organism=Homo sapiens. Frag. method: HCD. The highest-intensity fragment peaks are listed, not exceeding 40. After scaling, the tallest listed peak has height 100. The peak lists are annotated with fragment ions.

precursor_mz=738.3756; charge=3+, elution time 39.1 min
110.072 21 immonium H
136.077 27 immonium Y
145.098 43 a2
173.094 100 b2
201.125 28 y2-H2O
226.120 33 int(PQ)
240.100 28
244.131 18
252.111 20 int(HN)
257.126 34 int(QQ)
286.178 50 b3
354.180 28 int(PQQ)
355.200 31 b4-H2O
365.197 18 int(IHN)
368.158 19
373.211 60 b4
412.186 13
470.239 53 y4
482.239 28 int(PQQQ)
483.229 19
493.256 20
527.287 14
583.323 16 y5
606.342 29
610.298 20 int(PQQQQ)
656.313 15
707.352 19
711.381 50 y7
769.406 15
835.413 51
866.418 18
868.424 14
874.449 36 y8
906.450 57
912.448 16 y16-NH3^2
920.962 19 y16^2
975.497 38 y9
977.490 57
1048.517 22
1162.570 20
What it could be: {"TALSPQQQQQQTYGAIHNIS": 0.90}
Formula: C94H149N29O33
Calculated mass: 2212.0873 Da
Precursor mass error: +8.0 ppm
Explained intensity: 63%
Backbone bonds with an ion: 8 of 19
Protein: Mechanosensitive cation channel TMEM63A (TMEM63A, O94886)
Protein positions: 765-784